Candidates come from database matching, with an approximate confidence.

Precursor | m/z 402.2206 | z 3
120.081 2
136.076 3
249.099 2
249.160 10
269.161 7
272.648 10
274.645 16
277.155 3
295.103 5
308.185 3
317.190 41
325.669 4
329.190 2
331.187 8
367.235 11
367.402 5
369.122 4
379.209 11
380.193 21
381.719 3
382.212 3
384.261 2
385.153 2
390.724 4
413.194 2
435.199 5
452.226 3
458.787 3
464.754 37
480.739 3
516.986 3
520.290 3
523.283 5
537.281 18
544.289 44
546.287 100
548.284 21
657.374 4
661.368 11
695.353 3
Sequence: LYRDIFQHL
How sure: 99%
Modifications: none | Molecular formula: C57H85N15O14 | Calculated monoisotopic mass: 1203.6400 Da | Backbone bonds with an ion: 6 of 8 | Residues whose order the peaks leave open: R3-D4, F6-Q7
Marked peaks:
m/z 269.161: y2
m/z 544.289: y4
m/z 272.648: y4++
m/z 657.374: y5
m/z 329.190: y5++
m/z 464.754: y7++
m/z 546.287: y8++
m/z 277.155: b2
m/z 548.284: b4
m/z 274.645: b4++
m/z 661.368: b5
m/z 331.187: b5++
m/z 537.281: b8++
m/z 379.209: y3-H2O
m/z 380.193: y3-NH3
m/z 249.160: a2
m/z 520.290: a4
m/z 413.194: int. FQH
m/z 435.199: int. YRD
m/z 120.081: immonium F
m/z 136.076: immonium Y

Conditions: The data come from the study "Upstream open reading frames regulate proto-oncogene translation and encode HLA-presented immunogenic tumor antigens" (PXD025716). Sample organism: Homo sapiens. The sample: material: CD34-enriched hematopoietic progenitor cells from mobilized blood; clinical group: benign (no hematological malignancy); extract: HLA class I peptides (W6/32 immunoaffinity); method: nano-LC-MS/MS, Orbitrap Fusion Lumos, CID, positive. Measurement was carried out with no protease digestion. Tandem mass spectra were obtained by CID.